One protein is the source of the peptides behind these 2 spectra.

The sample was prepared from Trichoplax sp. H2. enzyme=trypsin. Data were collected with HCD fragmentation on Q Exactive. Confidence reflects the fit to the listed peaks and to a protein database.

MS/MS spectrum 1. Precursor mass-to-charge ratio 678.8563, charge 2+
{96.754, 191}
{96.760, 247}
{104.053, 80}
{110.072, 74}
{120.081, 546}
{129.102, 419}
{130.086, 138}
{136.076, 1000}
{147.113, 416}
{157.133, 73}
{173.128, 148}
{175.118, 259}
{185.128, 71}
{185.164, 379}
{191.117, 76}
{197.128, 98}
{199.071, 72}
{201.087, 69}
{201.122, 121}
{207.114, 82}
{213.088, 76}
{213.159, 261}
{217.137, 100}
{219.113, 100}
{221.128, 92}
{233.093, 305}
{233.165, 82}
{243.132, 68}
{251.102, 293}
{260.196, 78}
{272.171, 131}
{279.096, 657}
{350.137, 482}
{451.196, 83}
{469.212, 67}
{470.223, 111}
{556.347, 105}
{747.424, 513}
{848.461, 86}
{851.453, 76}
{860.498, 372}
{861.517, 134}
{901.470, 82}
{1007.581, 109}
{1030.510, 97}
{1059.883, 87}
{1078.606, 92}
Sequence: YDAFIASESLIK
Certainty: near certain, 99%
Alternatives: none close
Matched peaks:
y1+ 147.11
y2+ 260.20
y7+ 747.42
y8+ 860.50
y9+ 1007.58
y10+ 1078.61
b2+ 279.10
b3+ 350.14
y1-H2O+ 129.10
y1-NH3+ 130.09
a2+ 251.10
int(IA-CO) 157.13
int(SL-CO) 173.13
int(IA) 185.13
int(AF-CO) 191.12
int(SL) 201.12
int(AF) 219.11
imm(F) 120.08
imm(Y) 136.08

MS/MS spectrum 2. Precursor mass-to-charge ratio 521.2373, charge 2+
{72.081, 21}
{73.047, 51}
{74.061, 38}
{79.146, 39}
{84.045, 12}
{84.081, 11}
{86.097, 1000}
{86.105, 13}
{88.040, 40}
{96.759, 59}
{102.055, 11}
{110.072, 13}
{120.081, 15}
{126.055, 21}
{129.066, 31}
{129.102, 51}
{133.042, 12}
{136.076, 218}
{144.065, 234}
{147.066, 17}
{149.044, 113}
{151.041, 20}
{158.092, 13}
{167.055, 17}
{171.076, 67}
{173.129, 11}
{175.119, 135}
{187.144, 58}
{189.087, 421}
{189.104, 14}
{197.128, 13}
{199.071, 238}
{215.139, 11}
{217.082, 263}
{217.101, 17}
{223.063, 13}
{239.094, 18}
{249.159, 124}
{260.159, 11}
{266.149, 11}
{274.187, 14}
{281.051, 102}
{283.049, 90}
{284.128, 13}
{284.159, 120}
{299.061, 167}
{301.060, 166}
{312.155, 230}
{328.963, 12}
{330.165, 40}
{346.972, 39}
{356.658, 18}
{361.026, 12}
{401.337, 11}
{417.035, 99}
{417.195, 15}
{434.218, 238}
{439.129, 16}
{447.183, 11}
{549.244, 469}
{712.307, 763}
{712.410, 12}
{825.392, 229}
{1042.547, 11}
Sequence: DTLYDC(+57.02)VR
Certainty: near certain, 99%
Alternatives: none close
Matched peaks:
y1+ 175.12
y2+ 274.19
y3+ 434.22
y4+ 549.24
y5+ 712.31
y5++ 356.66
y6+ 825.39
b2+ 217.08
b3+ 330.17
y1-NH3+ 158.09
y3-NH3+ 417.20
b2-H2O+ 199.07
b3-H2O+ 312.16
a1+ 88.04
a2+ 189.09
int(TL-CO) 187.14
int(TL-H2O) 197.13
int(TL) 215.14
int(YDC(+57.02)) 439.13
imm(V) 72.08
imm(T) 74.06
imm(L/I) 86.10
imm(C(cam)) 133.04
imm(Y) 136.08

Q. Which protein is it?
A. Large ribosomal subunit protein uL1 (TRIADDRAFT_63100, B3RRK5, Trichoplax adhaerens).

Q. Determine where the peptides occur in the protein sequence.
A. DTLYDCVR (7-14), YDAFIASESLIK (106-117).

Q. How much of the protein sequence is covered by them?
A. 20 of 216 amino acid residues (9%).